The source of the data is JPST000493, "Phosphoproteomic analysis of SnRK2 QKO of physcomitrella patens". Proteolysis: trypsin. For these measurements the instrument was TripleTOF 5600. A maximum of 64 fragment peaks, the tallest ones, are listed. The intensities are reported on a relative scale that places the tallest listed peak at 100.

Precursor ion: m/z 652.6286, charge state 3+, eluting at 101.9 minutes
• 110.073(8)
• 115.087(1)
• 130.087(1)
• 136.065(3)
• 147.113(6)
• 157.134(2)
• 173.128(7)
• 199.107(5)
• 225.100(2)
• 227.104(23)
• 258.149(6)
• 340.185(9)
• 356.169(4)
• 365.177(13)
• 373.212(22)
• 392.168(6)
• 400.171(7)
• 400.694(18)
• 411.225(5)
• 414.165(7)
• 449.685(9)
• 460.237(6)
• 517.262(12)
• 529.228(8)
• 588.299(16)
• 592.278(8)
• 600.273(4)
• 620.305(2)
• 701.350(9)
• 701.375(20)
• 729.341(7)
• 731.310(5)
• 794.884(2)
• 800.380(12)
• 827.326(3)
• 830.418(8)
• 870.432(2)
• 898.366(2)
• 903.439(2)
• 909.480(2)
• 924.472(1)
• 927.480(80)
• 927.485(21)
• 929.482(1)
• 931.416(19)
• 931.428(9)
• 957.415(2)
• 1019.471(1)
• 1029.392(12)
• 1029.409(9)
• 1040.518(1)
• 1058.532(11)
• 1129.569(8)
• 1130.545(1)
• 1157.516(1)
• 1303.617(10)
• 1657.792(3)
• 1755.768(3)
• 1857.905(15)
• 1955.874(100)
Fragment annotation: 147.113 [y1] | 373.212 [y3] | 460.237 [y4] | 517.262 [y5] | 588.299 [y6] | 701.375 [y7] | 830.418 [y8] | 927.480 [y9] | 1058.532 [y10] | 1129.569 [y11] | 794.884 [y15^2] | 1755.768 [y16] | 827.326 [b7] | 414.165 [b7^2] | 898.366 [b8] | 449.685 [b8^2] | 1029.392 [b9] | 130.087 [y1-17] | 258.149 [y2-18] | 909.480 [y9-18] | 1040.518 [y10-18] | 1657.792 [y16-98] | 592.278 [b6-98] | 729.341 [b7-98] | 365.177 [b7-98^2] | 800.380 [b8-98] | 400.694 [b8-98^2] | 931.416 [b9-98] | 1157.516 [b11-98] | 173.128 [a2] | 1955.874 [precursor] | 199.107 [int PE-28] | 227.104 [int PE] | 340.185 [int PEL] | 411.225 [int PELA] | 110.073 [immonium H]
Call: TVS[Phospho]HGQHAMPELAGSPEK [85%] or T[Phospho]VSHGQHAMPELAGSPEK [15%]
Elemental formula: C79H127N24O30PS
Bonds covered: 12 of 17
Stretches of unproven order: T1-V2, H4-H7, P16-E17